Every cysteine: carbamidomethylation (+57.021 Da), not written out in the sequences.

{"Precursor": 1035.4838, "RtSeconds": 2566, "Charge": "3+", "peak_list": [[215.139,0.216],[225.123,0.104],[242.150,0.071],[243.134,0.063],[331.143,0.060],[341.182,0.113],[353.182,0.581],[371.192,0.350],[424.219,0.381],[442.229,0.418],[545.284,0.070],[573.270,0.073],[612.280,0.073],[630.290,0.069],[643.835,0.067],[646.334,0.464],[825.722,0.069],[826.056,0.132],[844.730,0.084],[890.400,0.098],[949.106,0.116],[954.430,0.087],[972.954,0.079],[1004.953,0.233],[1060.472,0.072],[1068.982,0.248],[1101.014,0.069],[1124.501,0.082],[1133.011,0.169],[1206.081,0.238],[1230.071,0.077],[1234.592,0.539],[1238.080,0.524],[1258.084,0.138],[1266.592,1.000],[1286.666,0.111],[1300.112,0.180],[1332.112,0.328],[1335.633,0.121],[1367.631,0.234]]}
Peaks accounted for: 215.14 a2, 225.12 b2-18, 242.15 internal IQ, 243.13 b2, 331.14 internal QAM, 353.18 b3-18, 371.19 b3, 424.22 b4-18, 442.23 b4, 545.28 y4, 573.27 b5, 612.28 b6-18, 630.29 b6, 643.84 y11^2+, 646.33 y5, 890.40 y15^2+, 954.43 y16^2+, 972.95 y17-64^2+, 1004.95 y17^2+, 1060.47 y18-17^2+, 1068.98 y18^2+, 1101.01 y19-64^2+, 1124.50 y19-17^2+, 1133.01 y19^2+, 1206.08 y21-64^2+, 1234.59 y22-64^2+, 1238.08 y21^2+, 1258.08 y22-17^2+, 1266.59 y22^2+, 1286.67 y11, 1300.11 y23-64^2+, 1332.11 y23^2+, 1335.63 y24-64^2+, 1367.63 y24^2+
Candidates: {"EIQAMGPLQQTQAM[+15.9949]CDLANRADTPLCR": "near certain, 99%"}
Elemental formula: C125H210N40O44S4 | Monoisotopic mass: 3103.4307 Da | Precursor error: -0.4 ppm | Species: Synechocystis sp. | Residues the ladder does not order: E1-I2, P7-L8, A13-D16, L17-D22, P24-R27

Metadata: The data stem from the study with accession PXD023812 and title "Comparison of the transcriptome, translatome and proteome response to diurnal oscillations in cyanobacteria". Taxon: Synechocystis sp. PCC 6803 substr. GT-I. Recorded for this sample: strain: PCC 6803 substrain GT-I; material: cells; medium: BG-11; setting: turbidostat photobioreactor, artificial day-night light regime, 7% CO2. Proteolytic enzyme: trypsin. How were the spectra acquired? On Q Exactive HF, using HCD.